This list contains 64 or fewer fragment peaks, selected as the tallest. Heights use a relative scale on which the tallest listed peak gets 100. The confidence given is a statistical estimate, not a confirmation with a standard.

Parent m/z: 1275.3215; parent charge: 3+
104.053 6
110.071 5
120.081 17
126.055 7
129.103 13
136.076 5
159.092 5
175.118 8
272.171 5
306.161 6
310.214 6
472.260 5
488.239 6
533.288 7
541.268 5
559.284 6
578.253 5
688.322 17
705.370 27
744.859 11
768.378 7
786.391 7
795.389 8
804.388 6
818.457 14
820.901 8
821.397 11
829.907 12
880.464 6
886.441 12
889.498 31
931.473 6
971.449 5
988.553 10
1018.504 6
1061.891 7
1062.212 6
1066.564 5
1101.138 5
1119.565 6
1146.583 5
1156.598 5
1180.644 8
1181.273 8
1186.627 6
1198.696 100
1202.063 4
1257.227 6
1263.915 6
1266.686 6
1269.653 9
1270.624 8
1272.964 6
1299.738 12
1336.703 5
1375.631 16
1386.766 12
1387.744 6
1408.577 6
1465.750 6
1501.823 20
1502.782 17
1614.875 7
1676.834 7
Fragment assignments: 175.118: y1+ +R | 306.161: y2+ +M | 533.288: y4+ +QV | 705.370: y6+ +TA | 818.457: y7+ +I | 889.498: y8+ +A | 988.553: y9+ +V | 1198.696: y11+ +PL | 1299.738: y12+ +T | 1386.766: y13+ +S | 1501.823: y14+ +D | 1614.875: y15+ +L | 1676.834: y33++ | 472.260: b5+ | 559.284: b6+ +S | 804.388: b9+ +TSG | 1375.631: b15+ | 880.464: y16-H2O++ | 786.391: b9-H2O+ | 129.103: a2+ | 1269.653: p-NH3+++ | 310.214: int PLV | 104.053: immonium M | 136.076: immonium Y
Interpretation: VGVCISTSGPGATNMITSIADAYLDSTPLVAITAQVMR
Confidence: 90%
Elemental formula: C164H275N43O55S3 | Theoretical neutral mass: 3822.9206 Da | Precursor mass error: +5.8 ppm | Share of listed intensity explained: 54% | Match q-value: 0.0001 | Species: Akkermansia muciniphila | Order taken from the database: V1-I5, T7-G9, P10-M15, I16-Y23, P28-L29, T33-A34, Q35-V36

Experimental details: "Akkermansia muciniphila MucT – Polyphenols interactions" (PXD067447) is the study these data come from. The analysed material came from Akkermansia muciniphila ATCC BAA-835. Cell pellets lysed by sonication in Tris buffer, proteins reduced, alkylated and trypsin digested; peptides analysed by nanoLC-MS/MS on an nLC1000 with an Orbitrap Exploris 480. Sample details: strain: MucT (ATCC BAA-835); material: cells; medium: basal medium; treatment: vehicle control; time: 21 h. The digesting enzyme was trypsin. Acquisition: HCD on Orbitrap Exploris 480.